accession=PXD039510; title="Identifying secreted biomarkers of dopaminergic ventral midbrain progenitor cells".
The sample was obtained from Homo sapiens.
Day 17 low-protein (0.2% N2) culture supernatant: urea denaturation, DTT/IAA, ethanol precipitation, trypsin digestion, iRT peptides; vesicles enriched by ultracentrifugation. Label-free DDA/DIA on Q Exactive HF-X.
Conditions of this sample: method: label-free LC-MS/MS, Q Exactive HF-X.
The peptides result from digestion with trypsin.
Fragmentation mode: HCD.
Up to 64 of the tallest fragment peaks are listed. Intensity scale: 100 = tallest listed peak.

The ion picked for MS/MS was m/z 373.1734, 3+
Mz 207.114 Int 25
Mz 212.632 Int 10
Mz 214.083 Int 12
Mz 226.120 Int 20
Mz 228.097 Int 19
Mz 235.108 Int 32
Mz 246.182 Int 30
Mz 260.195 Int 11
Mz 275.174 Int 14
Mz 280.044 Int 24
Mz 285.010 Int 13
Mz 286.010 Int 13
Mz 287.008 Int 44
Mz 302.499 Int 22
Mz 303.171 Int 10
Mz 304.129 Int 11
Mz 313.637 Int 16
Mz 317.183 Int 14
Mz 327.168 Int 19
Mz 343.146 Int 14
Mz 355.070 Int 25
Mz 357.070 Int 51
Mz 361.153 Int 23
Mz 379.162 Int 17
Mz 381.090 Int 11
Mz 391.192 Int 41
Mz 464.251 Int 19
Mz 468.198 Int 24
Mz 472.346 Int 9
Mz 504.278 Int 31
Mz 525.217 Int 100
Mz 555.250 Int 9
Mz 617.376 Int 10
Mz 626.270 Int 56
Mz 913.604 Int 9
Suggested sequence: FSSGITGC[Cysteinyl]VK
Conf.: 90%
Modified residues: cysteinylation on C8
Elemental formula: C46H76N12O16S2
Bond coverage: 6 of 9
Source protein: Basement membrane-specific heparan sulfate proteoglycan core protein (HSPG2, P98160)
Residues: 4348-4357
Protein's organism: Homo sapiens
Order not shown by the fragments: F1-S2, S3-G4, V9-K10
Peak annotations: 207.11 [a2] | 235.11 [b2] | 246.18 [y2] | 280.04 [internal GC[Cysteinyl]] | 304.13 [b3-H2O] | 313.64 [y5++] | 361.15 [b4-H2O] | 379.16 [b4] | 381.09 [internal TGC[Cysteinyl]] | 468.20 [y3] | 525.22 [y4] | 626.27 [y5]